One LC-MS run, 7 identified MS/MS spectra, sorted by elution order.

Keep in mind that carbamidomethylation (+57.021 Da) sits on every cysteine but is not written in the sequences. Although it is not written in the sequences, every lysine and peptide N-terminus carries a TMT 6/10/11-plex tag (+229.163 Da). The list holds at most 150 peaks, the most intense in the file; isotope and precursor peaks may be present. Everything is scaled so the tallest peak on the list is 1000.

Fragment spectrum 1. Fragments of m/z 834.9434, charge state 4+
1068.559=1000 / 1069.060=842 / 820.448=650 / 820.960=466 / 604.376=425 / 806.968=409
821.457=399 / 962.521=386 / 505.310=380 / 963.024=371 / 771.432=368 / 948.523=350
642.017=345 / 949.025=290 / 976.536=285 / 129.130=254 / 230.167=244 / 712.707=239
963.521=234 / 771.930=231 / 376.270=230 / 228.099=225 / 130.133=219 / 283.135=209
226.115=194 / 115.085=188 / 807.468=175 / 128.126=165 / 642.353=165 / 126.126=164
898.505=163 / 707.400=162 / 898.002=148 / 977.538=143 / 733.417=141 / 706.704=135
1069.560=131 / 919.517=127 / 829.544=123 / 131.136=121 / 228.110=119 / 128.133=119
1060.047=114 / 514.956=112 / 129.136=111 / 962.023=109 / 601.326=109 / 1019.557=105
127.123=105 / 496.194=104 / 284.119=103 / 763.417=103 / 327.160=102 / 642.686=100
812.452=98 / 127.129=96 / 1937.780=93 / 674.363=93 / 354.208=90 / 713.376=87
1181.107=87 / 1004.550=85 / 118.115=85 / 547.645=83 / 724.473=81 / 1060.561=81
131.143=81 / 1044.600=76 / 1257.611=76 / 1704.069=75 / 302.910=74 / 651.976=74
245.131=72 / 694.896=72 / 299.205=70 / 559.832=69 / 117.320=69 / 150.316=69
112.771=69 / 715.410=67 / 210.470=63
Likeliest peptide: KLEGNRQEQVPGEPDPQGVSEVEK (prob. 0.99)
Calculated monoisotopic mass: 3335.7930 Da
Mass error: -14.5 ppm
Intensity explained: 74%
Fragment matches:
| m/z | ion |
|---|---|
| 126.13 | tag reporter |
| 127.12 | tag reporter |
| 127.13 | tag reporter |
| 128.13 | tag reporter |
| 128.13 | tag reporter |
| 129.13 | tag reporter |
| 129.14 | tag reporter |
| 130.13 | tag reporter |
| 131.14 | tag reporter |
| 131.14 | tag reporter |
| 226.12 | internal-PQ |
| 230.17 | tag ion |
| 283.14 | internal-PQG |
| 284.12 | internal-PGE |
| 376.27 | y1 |
| 496.19 | internal-PGEPD |
| 505.31 | y2 |
| 547.65 | b10(3+) |
| 601.33 | y9(2+) |
| 604.38 | y3 |
| 642.02 | b13(3+) |
| 642.35 | b13(3+) 13C |
| 642.69 | b13(3+) 13C2 |
| 674.36 | b14(3+) |
| 707.40 | b8(2+) |
| 712.71 | b15(3+) |
| 715.41 | y4-H2O |
| 733.42 | y4 |
| 771.43 | b9(2+) |
| 771.93 | b9(2+) 13C |
| 812.45 | b10-NH3(2+) |
| 820.45 | y5 |
| 820.96 | b10(2+) |
| 821.46 | b10(2+) 13C |
| 829.54 | b3 |
| 898.00 | b12(2+) |
| 898.51 | b12(2+) 13C |
| 919.52 | y6 |
| 962.52 | b13(2+) |
| 963.02 | b13(2+) 13C |
| 963.52 | b13(2+) 13C2 |
| 976.54 | y7 |
| 977.54 | y7 13C |
| 1060.05 | b15-NH3(2+) |
| 1068.56 | b15(2+) |
| 1069.06 | b15(2+) 13C |
| 1069.56 | b15(2+) 13C2 |
| 1181.11 | b17(2+) |

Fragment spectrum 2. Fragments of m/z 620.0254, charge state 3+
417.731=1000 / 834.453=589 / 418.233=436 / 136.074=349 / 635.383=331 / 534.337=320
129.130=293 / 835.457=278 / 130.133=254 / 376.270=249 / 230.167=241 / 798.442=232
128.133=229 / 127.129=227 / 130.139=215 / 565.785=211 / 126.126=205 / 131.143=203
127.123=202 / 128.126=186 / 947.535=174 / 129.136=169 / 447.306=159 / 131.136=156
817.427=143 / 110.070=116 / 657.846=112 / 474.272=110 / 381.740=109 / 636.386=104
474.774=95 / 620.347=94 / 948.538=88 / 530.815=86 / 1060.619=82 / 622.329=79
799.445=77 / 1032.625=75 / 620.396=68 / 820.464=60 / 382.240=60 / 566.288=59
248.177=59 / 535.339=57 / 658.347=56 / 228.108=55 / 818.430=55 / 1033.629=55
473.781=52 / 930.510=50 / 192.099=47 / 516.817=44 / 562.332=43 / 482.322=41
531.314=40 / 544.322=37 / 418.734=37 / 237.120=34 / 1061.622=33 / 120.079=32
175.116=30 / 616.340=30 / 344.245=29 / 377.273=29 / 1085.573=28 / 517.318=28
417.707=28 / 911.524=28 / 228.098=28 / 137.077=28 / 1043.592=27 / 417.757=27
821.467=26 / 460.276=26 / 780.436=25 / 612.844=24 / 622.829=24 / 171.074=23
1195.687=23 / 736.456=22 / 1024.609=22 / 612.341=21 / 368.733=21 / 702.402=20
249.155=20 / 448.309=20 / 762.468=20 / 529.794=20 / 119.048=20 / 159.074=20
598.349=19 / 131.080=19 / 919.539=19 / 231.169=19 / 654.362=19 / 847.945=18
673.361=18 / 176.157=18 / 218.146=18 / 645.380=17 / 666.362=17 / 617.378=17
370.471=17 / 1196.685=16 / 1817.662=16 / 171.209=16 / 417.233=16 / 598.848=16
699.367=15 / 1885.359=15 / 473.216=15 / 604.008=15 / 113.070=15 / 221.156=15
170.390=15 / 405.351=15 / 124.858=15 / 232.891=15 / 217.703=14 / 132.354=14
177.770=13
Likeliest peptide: RIYGDIIYTSAK (prob. 0.99)
Calculated monoisotopic mass: 1857.0766 Da
Mass error: -11.9 ppm
Intensity explained: 78%
Fragment matches:
| m/z | ion |
|---|---|
| 126.13 | tag reporter |
| 127.12 | tag reporter |
| 127.13 | tag reporter |
| 128.13 | tag reporter |
| 128.13 | tag reporter |
| 129.13 | tag reporter |
| 129.14 | tag reporter |
| 130.13 | tag reporter |
| 130.14 | tag reporter |
| 131.08 | internal-SA-CO |
| 131.14 | tag reporter |
| 131.14 | tag reporter |
| 136.07 | immonium Y |
| 137.08 | immonium Y 13C |
| 159.07 | internal-SA |
| 230.17 | tag ion |
| 231.17 | tag ion 13C |
| 376.27 | y1 |
| 377.27 | y1 13C |
| 417.73 | b5(2+) |
| 418.23 | b5(2+) 13C |
| 418.73 | b5(2+) 13C2 |
| 447.31 | y2 |
| 448.31 | y2 13C |
| 474.27 | b6(2+) |
| 474.77 | b6(2+) 13C |
| 482.32 | b2-NH3 |
| 530.82 | b7(2+) |
| 531.31 | b7(2+) 13C |
| 534.34 | y3 |
| 535.34 | y3 13C |
| 612.34 | b8(2+) |
| 612.84 | b8(2+) 13C |
| 617.38 | y4-H2O |
| 635.38 | y4 |
| 636.39 | y4 13C |
| 645.38 | b3-NH3 |
| 702.40 | b4-NH3 |
| 780.44 | y5-H2O |
| 798.44 | y5 |
| 799.45 | y5 13C |
| 817.43 | b5-NH3 |
| 818.43 | b5-NH3 13C |
| 834.45 | b5 |
| 835.46 | b5 13C |
| 911.52 | y6 |
| 919.54 | a6 |
| 930.51 | b6-NH3 |
| 947.54 | b6 |
| 948.54 | b6 13C |
| 1024.61 | y7 |
| 1032.63 | a7 |
| 1033.63 | a7 13C |
| 1043.59 | b7-NH3 |
| 1060.62 | b7 |
| 1061.62 | b7 13C |

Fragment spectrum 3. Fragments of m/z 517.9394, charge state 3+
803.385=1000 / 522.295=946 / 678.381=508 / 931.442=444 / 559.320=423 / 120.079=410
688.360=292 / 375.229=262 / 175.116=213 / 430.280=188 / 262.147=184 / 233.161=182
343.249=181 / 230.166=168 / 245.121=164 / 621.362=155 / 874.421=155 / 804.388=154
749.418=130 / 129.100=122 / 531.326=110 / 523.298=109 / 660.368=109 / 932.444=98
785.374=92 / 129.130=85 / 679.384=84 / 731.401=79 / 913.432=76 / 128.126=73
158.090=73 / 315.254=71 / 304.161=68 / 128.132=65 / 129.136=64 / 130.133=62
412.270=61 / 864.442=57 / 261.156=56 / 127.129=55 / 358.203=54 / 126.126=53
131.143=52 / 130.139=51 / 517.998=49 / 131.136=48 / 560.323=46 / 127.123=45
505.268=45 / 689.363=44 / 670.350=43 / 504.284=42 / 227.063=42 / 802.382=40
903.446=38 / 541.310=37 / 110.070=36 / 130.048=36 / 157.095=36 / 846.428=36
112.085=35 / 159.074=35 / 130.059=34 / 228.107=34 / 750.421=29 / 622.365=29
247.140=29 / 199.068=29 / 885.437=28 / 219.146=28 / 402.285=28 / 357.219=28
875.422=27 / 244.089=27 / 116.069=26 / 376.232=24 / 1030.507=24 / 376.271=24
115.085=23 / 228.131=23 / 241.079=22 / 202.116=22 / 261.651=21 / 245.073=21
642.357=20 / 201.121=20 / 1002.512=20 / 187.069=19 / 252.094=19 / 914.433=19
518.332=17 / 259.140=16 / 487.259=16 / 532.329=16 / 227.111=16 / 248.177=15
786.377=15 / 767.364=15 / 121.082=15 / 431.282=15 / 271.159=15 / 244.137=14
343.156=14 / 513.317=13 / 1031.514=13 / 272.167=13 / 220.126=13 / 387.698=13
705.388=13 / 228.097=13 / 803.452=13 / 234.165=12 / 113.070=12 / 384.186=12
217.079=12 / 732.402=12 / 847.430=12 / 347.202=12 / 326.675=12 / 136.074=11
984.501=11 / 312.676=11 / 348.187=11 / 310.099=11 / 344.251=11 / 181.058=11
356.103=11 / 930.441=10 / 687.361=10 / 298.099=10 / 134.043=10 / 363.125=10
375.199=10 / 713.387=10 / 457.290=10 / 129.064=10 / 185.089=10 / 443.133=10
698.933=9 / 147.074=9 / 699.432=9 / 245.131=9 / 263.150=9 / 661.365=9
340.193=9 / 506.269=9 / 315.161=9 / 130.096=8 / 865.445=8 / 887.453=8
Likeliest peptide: LSEEDAGVFISR (prob. 0.99)
Calculated monoisotopic mass: 1550.8143 Da
Mass error: -11.6 ppm
Intensity explained: 91%
Fragment matches:
| m/z | ion |
|---|---|
| 112.09 | immonium R-NH3 |
| 120.08 | immonium F |
| 121.08 | immonium F 13C |
| 126.13 | tag reporter |
| 127.12 | tag reporter |
| 127.13 | tag reporter |
| 128.13 | tag reporter |
| 128.13 | tag reporter |
| 129.06 | internal-AG |
| 129.10 | internal-GV-CO |
| 129.13 | tag reporter |
| 129.14 | tag reporter |
| 130.13 | tag reporter |
| 130.14 | tag reporter |
| 131.14 | tag reporter |
| 131.14 | tag reporter |
| 157.10 | internal-GV |
| 158.09 | y1-NH3 |
| 159.07 | internal-DA-CO |
| 175.12 | y1 |
| 187.07 | internal-DA |
| 199.07 | internal-SE-H2O |
| 201.12 | internal-IS |
| 217.08 | internal-SE |
| 219.15 | internal-VF-CO |
| 227.06 | internal-ED-H2O |
| 228.13 | internal-AGV |
| 230.17 | tag ion |
| 233.16 | internal-FI-CO |
| 234.17 | internal-FI-CO 13C |
| 244.09 | internal-DAG |
| 244.14 | y2-H2O |
| 245.07 | internal-ED |
| 245.12 | y2-NH3 |
| 247.14 | internal-VF |
| 261.16 | internal-FI |
| 261.65 | y4(2+) |
| 262.15 | y2 |
| 263.15 | y2 13C |
| 304.16 | internal-GVF |
| 315.25 | a1 |
| 343.16 | internal-DAGV |
| 343.25 | b1 |
| 344.25 | b1 13C |
| 348.19 | internal-FIS |
| 357.22 | y3-H2O |
| 358.20 | y3-NH3 |
| 375.20 | internal-AGVF |
| 375.23 | y3 |
| 376.23 | y3 13C |
| 402.29 | a2 |
| 412.27 | b2-H2O |
| 430.28 | b2 |
| 431.28 | b2 13C |
| 504.28 | y4-H2O |
| 505.27 | y4-NH3 |
| 506.27 | y4-NH3 13C |
| 522.30 | y4 |
| 523.30 | y4 13C |
| 531.33 | a3 |
| 532.33 | a3 13C |
| 541.31 | b3-H2O |
| 559.32 | b3 |
| 560.32 | b3 13C |
| 621.36 | y5 |
| 622.37 | y5 13C |
| 660.37 | y6-H2O |
| 670.35 | b4-H2O |
| 678.38 | y6 |
| 679.38 | y6 13C |
| 688.36 | b4 |
| 689.36 | b4 13C |
| 731.40 | y7-H2O |
| 732.40 | y7-H2O 13C |
| 749.42 | y7 |
| 750.42 | y7 13C |
| 785.37 | b5-H2O |
| 786.38 | b5-H2O 13C |
| 803.39 | b5 |
| 804.39 | b5 13C |
| 846.43 | y8-H2O |
| 847.43 | y8-H2O 13C |
| 864.44 | y8 |
| 865.45 | y8 13C |
| 874.42 | b6 |
| 875.42 | b6 13C |
| 903.45 | a7 |
| 913.43 | b7-H2O |
| 914.43 | b7-H2O 13C |
| 931.44 | b7 |
| 932.44 | b7 13C |
| 1002.51 | a8 |
| 1030.51 | b8 |
| 1031.51 | b8 13C |

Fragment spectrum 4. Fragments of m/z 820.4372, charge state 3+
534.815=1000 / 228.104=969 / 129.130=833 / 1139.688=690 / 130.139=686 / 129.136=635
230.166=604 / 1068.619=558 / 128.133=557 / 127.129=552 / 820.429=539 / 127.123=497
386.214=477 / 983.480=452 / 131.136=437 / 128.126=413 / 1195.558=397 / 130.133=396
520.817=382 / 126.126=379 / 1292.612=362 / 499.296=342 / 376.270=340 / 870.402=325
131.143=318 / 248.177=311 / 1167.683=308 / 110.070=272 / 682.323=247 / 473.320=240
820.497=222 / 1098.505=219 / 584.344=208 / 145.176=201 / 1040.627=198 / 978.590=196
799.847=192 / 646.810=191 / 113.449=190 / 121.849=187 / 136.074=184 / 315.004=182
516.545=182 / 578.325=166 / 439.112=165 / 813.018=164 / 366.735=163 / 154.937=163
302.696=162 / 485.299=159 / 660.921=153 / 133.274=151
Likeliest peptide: AARQDLLAVPPDLTSAAAMYR (prob. 0.90)
Calculated monoisotopic mass: 2458.3205 Da
Mass error: -12.5 ppm
Intensity explained: 67%
Fragment matches:
| m/z | ion |
|---|---|
| 126.13 | tag reporter |
| 127.12 | tag reporter |
| 127.13 | tag reporter |
| 128.13 | tag reporter |
| 128.13 | tag reporter |
| 129.13 | tag reporter |
| 129.14 | tag reporter |
| 130.13 | tag reporter |
| 130.14 | tag reporter |
| 131.14 | tag reporter |
| 131.14 | tag reporter |
| 136.07 | immonium Y |
| 230.17 | tag ion |
| 386.21 | b5(2+) |
| 499.30 | b7(2+) |
| 534.82 | b8(2+) |
| 584.34 | b9(2+) |
| 646.81 | y12(2+) |
| 682.32 | y6 |
| 870.40 | y8 |
| 983.48 | y9 |
| 1040.63 | a8 |
| 1068.62 | b8 |
| 1098.51 | y10 |
| 1139.69 | a9 |
| 1167.68 | b9 |
| 1195.56 | y11 |
| 1292.61 | y12 |

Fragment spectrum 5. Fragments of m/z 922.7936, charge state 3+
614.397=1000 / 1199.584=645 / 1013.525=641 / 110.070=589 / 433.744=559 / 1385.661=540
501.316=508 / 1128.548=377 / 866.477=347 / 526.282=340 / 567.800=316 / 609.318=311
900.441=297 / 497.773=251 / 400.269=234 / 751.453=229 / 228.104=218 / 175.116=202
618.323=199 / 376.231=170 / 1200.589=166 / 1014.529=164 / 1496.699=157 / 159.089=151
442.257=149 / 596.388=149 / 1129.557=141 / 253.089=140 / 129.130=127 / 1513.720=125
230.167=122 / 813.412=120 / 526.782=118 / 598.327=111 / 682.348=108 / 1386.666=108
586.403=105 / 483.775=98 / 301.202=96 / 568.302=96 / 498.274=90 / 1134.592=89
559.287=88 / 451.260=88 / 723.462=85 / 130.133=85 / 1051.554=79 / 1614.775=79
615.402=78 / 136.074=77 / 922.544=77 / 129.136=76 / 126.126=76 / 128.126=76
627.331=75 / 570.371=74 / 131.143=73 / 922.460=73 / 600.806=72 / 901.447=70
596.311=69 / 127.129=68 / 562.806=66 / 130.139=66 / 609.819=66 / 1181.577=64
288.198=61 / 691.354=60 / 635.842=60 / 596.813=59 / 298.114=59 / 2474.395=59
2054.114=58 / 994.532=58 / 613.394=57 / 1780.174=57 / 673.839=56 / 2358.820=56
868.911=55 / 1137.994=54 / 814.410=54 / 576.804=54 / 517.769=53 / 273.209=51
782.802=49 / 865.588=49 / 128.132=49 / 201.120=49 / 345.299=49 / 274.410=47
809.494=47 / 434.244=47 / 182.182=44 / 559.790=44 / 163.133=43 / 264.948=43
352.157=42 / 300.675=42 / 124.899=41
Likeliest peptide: AVTLHDQGTTQWADLSSQFYLR (prob. 0.99)
Calculated monoisotopic mass: 2765.3976 Da
Mass error: -13.9 ppm
Intensity explained: 83%
Fragment matches:
| m/z | ion |
|---|---|
| 110.07 | immonium H |
| 126.13 | tag reporter |
| 127.13 | tag reporter |
| 128.13 | tag reporter |
| 128.13 | tag reporter |
| 129.13 | tag reporter |
| 129.14 | tag reporter |
| 130.13 | tag reporter |
| 130.14 | tag reporter |
| 131.14 | tag reporter |
| 136.07 | immonium Y |
| 159.09 | immonium W |
| 175.12 | y1 |
| 201.12 | internal-VT |
| 230.17 | tag ion |
| 253.09 | internal-HD |
| 273.21 | a1 |
| 288.20 | y2 |
| 301.20 | b1 |
| 376.23 | b5(2+) |
| 400.27 | b2 |
| 433.74 | b6(2+) |
| 434.24 | b6(2+) 13C |
| 451.26 | y3 |
| 497.77 | b7(2+) |
| 498.27 | b7(2+) 13C |
| 501.32 | b3 |
| 517.77 | b8-NH3(2+) |
| 526.28 | b8(2+) |
| 526.78 | b8(2+) 13C |
| 567.80 | b9-H2O(2+) |
| 568.30 | b9-H2O(2+) 13C |
| 576.80 | b9(2+) |
| 586.40 | a4 |
| 596.39 | b4-H2O |
| 598.33 | y4 |
| 614.40 | b4 |
| 615.40 | b4 13C |
| 618.32 | b10-H2O(2+) |
| 627.33 | b10(2+) |
| 682.35 | b11-H2O(2+) |
| 691.35 | b11(2+) |
| 723.46 | a5 |
| 751.45 | b5 |
| 813.41 | y6 |
| 814.41 | y6 13C |
| 866.48 | b6 |
| 868.91 | b14-NH3(2+) |
| 900.44 | y7 |
| 901.45 | y7 13C |
| 994.53 | b7 |
| 1013.53 | y8 |
| 1014.53 | y8 13C |
| 1051.55 | b8 |
| 1128.55 | y9 |
| 1129.56 | y9 13C |
| 1134.59 | b9-H2O |
| 1181.58 | y10-H2O |
| 1199.58 | y10 |
| 1200.59 | y10 13C |
| 1385.66 | y11 |
| 1386.67 | y11 13C |
| 1496.70 | y12-NH3 |
| 1513.72 | y12 |
| 1614.78 | y13 |

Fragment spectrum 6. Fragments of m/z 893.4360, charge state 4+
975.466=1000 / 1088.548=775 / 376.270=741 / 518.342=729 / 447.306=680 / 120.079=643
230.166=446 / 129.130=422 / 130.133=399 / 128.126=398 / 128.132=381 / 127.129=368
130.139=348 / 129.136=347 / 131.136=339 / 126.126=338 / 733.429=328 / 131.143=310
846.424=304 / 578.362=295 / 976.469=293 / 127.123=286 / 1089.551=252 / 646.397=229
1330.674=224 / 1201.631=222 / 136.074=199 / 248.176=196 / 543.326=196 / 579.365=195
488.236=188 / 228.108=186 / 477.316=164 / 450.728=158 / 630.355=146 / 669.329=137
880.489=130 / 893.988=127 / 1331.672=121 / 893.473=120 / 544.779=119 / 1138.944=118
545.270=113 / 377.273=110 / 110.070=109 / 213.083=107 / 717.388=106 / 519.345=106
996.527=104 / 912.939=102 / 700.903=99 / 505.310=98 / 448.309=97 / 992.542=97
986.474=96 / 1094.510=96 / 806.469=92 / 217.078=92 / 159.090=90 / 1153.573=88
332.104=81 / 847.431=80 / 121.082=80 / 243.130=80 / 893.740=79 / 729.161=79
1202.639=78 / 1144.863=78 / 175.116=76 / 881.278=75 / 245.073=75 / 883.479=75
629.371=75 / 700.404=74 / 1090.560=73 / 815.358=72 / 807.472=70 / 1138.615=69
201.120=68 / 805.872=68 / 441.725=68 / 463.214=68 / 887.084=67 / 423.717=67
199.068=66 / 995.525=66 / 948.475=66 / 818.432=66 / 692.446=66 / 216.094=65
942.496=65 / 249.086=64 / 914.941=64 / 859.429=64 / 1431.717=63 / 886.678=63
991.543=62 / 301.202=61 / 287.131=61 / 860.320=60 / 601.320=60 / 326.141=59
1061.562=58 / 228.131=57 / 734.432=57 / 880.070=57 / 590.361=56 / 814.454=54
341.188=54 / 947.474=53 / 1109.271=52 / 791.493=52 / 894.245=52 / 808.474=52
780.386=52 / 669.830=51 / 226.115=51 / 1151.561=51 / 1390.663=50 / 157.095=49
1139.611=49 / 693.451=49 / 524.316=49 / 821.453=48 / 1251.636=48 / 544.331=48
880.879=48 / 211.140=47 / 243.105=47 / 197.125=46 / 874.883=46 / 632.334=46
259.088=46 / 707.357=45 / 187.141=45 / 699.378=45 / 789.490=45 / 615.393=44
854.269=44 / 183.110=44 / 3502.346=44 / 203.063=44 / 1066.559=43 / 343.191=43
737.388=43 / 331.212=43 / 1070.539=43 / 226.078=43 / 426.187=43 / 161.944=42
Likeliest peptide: ALESSEELLETANQTLQASDSEDFSQAAK (prob. 0.99)
Calculated monoisotopic mass: 3569.7626 Da
Mass error: -13.4 ppm
Intensity explained: 65%
Fragment matches:
| m/z | ion |
|---|---|
| 120.08 | immonium F |
| 121.08 | immonium F 13C |
| 126.13 | tag reporter |
| 127.12 | tag reporter |
| 127.13 | tag reporter |
| 128.13 | tag reporter |
| 128.13 | tag reporter |
| 129.13 | tag reporter |
| 129.14 | tag reporter |
| 130.13 | tag reporter |
| 130.14 | tag reporter |
| 131.14 | tag reporter |
| 131.14 | tag reporter |
| 199.07 | internal-ES-H2O |
| 203.06 | internal-SD |
| 216.09 | internal-SQ |
| 217.08 | internal-ES |
| 230.17 | tag ion |
| 243.11 | internal-NQ |
| 243.13 | internal-LE |
| 245.07 | internal-ED |
| 259.09 | internal-EE |
| 287.13 | internal-TAN |
| 301.20 | b1 |
| 332.10 | internal-DSE |
| 343.19 | internal-QTL |
| 376.27 | y1 |
| 377.27 | y1 13C |
| 447.31 | y2 |
| 448.31 | y2 13C |
| 518.34 | y3 |
| 519.35 | y3 13C |
| 543.33 | b3 |
| 544.33 | b3 13C |
| 629.37 | y4-NH3 |
| 630.36 | b4 |
| 646.40 | y4 |
| 699.38 | b5-H2O |
| 717.39 | b5 |
| 733.43 | y5 |
| 734.43 | y5 13C |
| 818.43 | a6 |
| 846.42 | b6 |
| 847.43 | b6 13C |
| 880.49 | y6 |
| 947.47 | a7 |
| 975.47 | b7 |
| 976.47 | b7 13C |
| 995.53 | y7 |
| 1070.54 | b8-H2O |
| 1088.55 | b8 |
| 1089.55 | b8 13C |
| 1090.56 | b8 13C2 |
| 1201.63 | b9 |
| 1202.64 | b9 13C |
| 1330.67 | b10 |
| 1331.67 | b10 13C |
| 1431.72 | b11 |

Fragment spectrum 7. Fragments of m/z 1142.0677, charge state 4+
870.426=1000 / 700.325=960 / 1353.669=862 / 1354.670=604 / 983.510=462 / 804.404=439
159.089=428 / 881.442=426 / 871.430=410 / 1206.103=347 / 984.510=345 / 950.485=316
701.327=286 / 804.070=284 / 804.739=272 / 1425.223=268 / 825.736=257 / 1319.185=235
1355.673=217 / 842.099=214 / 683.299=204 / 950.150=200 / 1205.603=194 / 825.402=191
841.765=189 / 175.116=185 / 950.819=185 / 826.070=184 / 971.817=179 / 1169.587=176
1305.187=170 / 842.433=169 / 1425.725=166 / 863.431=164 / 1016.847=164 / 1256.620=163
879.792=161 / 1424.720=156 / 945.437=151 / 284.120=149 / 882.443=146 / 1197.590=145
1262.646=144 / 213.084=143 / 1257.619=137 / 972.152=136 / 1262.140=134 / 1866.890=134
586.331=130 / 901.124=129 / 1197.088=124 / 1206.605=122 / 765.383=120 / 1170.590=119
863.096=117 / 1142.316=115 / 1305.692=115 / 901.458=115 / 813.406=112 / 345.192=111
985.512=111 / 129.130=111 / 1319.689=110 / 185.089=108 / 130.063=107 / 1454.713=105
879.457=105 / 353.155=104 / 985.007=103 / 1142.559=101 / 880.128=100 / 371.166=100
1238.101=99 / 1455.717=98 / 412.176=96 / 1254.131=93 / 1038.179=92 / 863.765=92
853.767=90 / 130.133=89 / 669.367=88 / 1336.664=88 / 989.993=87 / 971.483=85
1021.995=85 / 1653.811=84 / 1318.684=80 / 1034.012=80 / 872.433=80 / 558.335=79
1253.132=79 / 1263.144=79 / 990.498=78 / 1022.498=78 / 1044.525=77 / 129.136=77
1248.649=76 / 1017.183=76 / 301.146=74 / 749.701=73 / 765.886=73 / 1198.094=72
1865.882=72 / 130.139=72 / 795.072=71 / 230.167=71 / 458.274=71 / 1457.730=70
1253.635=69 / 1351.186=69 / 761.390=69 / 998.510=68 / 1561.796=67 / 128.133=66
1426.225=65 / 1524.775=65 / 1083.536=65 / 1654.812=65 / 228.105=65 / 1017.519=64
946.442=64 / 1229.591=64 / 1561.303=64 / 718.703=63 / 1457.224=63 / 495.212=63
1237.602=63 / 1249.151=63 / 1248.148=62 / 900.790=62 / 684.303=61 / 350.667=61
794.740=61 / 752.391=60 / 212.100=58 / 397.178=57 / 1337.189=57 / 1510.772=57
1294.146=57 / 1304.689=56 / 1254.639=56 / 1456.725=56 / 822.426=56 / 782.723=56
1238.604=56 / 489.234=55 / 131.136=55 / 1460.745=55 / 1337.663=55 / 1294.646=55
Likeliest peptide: DIQM[Oxidation]PDGIRREEFVQWVELLPDAQTPSWLGLPNNAER (prob. 0.99)
Calculated monoisotopic mass: 4564.3012 Da
Mass error: -13.0 ppm
Intensity explained: 60%
Fragment matches:
| m/z | ion |
|---|---|
| 128.13 | tag reporter |
| 129.13 | tag reporter |
| 129.14 | tag reporter |
| 130.13 | tag reporter |
| 130.14 | tag reporter |
| 131.14 | tag reporter |
| 159.09 | immonium W |
| 175.12 | y1 |
| 185.09 | internal-PS |
| 212.10 | internal-PN |
| 213.08 | internal-PD |
| 230.17 | tag ion |
| 284.12 | internal-PDA |
| 301.15 | internal-AQT |
| 345.19 | b1 |
| 350.67 | y6(2+) |
| 353.16 | internal-PSW-H2O |
| 371.17 | internal-PSW |
| 397.18 | internal-PNNA |
| 412.18 | internal-PDAQ |
| 458.27 | b2 |
| 489.23 | y4 |
| 558.34 | a3 |
| 586.33 | b3 |
| 669.37 | b4-CH4SO |
| 683.30 | y6-NH3 |
| 684.30 | y6-NH3 13C |
| 700.33 | y6 |
| 701.33 | y6 13C |
| 813.41 | y7 |
| 825.40 | b18(3+) |
| 825.74 | b18(3+) 13C |
| 826.07 | b18(3+) 13C2 |
| 863.10 | b19(3+) |
| 863.43 | b19(3+) 13C |
| 863.77 | b19(3+) 13C2 |
| 870.43 | y8 |
| 871.43 | y8 13C |
| 872.43 | y8 13C2 |
| 881.44 | b6-CH4SO |
| 882.44 | b6-CH4SO 13C |
| 900.79 | b20(3+) |
| 901.12 | b20(3+) 13C |
| 901.46 | b20(3+) 13C2 |
| 945.44 | b6 |
| 946.44 | b6 13C |
| 971.48 | b22(3+) |
| 971.82 | b22(3+) 13C |
| 972.15 | b22(3+) 13C2 |
| 983.51 | y9 |
| 984.51 | y9 13C |
| 985.51 | y9 13C2 |
| 989.99 | y18(2+) |
| 990.50 | y18(2+) 13C |
| 1022.00 | b15-NH3(2+) |
| 1022.50 | b15-NH3(2+) 13C |
| 1169.59 | y10 |
| 1170.59 | y10 13C |
| 1237.60 | b18(2+) |
| 1238.10 | b18(2+) 13C |
| 1238.60 | b18(2+) 13C2 |
| 1256.62 | y11 |
| 1257.62 | y11 13C |
| 1294.15 | b19(2+) |
| 1294.65 | b19(2+) 13C |
| 1353.67 | y12 |
| 1354.67 | y12 13C |
| 1355.67 | y12 13C2 |
| 1454.71 | y13 |
| 1455.72 | y13 13C |
| 1456.73 | y13 13C2 |
| 1457.73 | y13 13C3 |
| 1653.81 | y15 |
| 1654.81 | y15 13C |
| 1865.88 | y17 |
| 1866.89 | y17 13C |

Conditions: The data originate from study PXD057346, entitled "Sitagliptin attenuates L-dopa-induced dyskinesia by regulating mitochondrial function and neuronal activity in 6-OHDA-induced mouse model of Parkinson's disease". Biological source: Mus musculus. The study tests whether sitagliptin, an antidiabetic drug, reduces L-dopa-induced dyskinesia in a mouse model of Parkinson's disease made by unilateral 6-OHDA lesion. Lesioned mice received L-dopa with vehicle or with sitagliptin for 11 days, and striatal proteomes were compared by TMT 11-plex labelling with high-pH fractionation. Striatal proteins digested on S-Trap with trypsin/LysC, TMT 11-plex labelled, pooled, high-pH reversed-phase fractionated into 24 fractions; nanoLC on C18 with Orbitrap Exploris 240 plus FAIMS Pro (CV -45/-60), HCD MS/MS. Experimental condition: run type: fraction series; material: striatum; mixed conditions: vehicle + L-dopa and sitagliptin + L-dopa; fraction: fraction 09. The digestion used trypsin. Which instrument and fragmentation? Orbitrap Exploris 240 and HCD.